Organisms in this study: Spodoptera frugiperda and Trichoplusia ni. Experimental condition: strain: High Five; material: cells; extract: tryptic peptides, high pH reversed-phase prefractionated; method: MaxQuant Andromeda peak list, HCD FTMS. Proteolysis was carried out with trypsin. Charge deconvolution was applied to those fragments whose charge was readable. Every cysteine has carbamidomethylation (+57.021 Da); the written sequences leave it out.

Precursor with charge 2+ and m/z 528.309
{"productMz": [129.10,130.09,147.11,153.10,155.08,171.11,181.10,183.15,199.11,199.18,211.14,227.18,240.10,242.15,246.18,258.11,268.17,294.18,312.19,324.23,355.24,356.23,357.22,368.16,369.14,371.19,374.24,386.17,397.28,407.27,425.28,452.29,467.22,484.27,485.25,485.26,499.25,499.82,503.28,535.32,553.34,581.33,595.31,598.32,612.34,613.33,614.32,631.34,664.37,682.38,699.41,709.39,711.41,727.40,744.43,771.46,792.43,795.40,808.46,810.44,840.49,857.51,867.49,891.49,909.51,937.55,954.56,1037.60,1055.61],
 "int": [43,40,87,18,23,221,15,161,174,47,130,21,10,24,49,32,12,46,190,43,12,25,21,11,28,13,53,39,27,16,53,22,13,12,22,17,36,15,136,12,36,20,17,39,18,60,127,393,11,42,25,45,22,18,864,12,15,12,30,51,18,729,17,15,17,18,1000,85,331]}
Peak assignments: y(1)+ +K at 147.11; y(2)+ +V at 246.18; y(3)+ +Q at 374.24; y(4)+ +E at 503.28; y(5)+ +Q at 631.34; y(6)+ +L at 744.43; y(7)+ +L at 857.51; y(8)+ +P at 954.56; b(2)+ +TP at 199.11; b(3)+ +L at 312.19; b(4)+ +L at 425.28; b(5)+ +Q at 553.34; b(6)+ +E at 682.38; b(7)+ +Q at 810.44; b(8)+ +V at 909.51; y(1)-H2O+ at 129.10; y(1)-NH3+ at 130.09; y(3)-H2O+ at 356.23; y(3)-NH3+ at 357.22; y(5)-H2O+ at 613.33; y(5)-NH3+ at 614.32; y(6)-NH3+ at 727.40; y(7)-NH3+ at 840.49; y(8)-NH3+ at 937.55; b(2)-H2O+ at 181.10; b(3)-H2O+ at 294.18; b(4)-H2O+ at 407.27; b(5)-H2O+ at 535.32; b(6)-H2O+ at 664.37; b(7)-H2O+ at 792.43; b(8)-H2O+ at 891.49; a(2)+ at 171.11; a(4)+ at 397.28; p+ at 1055.61; internal PL-CO at 183.15; internal LL-CO at 199.18; internal PL at 211.14; internal LL at 227.18; internal QE-H2O at 240.10; internal LQ at 242.15; internal QE at 258.11; internal PLL at 324.23; internal LLQ at 355.24; internal QEQ-H2O at 368.16; internal LQE at 371.19; internal QEQ at 386.17; internal PLLQ at 452.29; internal LLQE at 484.27; internal LQEQ at 499.25; internal PLLQE at 581.33; internal PLLQEQ at 709.39
Assignment: TPLLQEQVK (confidence 0.99)
Formula: C47H82N12O15 | Cleavages seen: 8 of 8 | Protein match: Coiled-coil and C2 domain-containing protein 1-like isoform X1 (LOC113508184, A0A7E5X3I3) | Residues: 841-849 | Measured neutral mass: 1054.603 Da | Order taken from the database: none